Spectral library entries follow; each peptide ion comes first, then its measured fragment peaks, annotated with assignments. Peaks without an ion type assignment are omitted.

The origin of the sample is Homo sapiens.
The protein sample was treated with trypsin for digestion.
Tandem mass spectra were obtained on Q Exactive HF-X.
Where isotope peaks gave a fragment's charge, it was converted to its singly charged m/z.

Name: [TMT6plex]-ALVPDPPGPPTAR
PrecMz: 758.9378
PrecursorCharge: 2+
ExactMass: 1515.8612
m/z, intensidade, atribuição
112.087, 1, imm(R-NH3)
155.082, 1, internal PG
158.093, 1, y1-NH3+
175.119, 6, y1+
213.088, 1, internal PD
230.171, 32, tag ion
246.157, 1, y2+
252.135, 2, internal PPG
273.213, 8, a1+
301.208, 25, b1+
386.297, 7, a2+
414.292, 41, b2+
485.366, 7, a3+
513.361, 30, b3+
524.284, 3, y5-NH3+
541.311, 2, y5+
581.304, 1, y6-NH3+
598.332, 4, y6+
678.359, 1, y7-NH3+
695.385, 3, y7+
725.442, 31, b5+
774.428, 4, y8-H2O+
775.412, 10, y8-NH3+
792.439, 100, y8+
1004.521, 1, y10+
$$$$
P(correct): 99%

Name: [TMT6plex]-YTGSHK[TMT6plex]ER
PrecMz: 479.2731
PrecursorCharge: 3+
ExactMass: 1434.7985
m/z, intensidade, atribuição
102.055, 11, imm(E)
110.072, 56, imm(H)
112.087, 8, imm(R-NH3)
136.076, 6, imm(Y)
158.093, 11, y1-NH3+
175.119, 64, y1+
230.171, 79, tag ion
566.830, 5, b6++
638.335, 24, b4+
1043.581, 15, y7+
1435.807, 100, parent+
$$$$
P(correct): 95%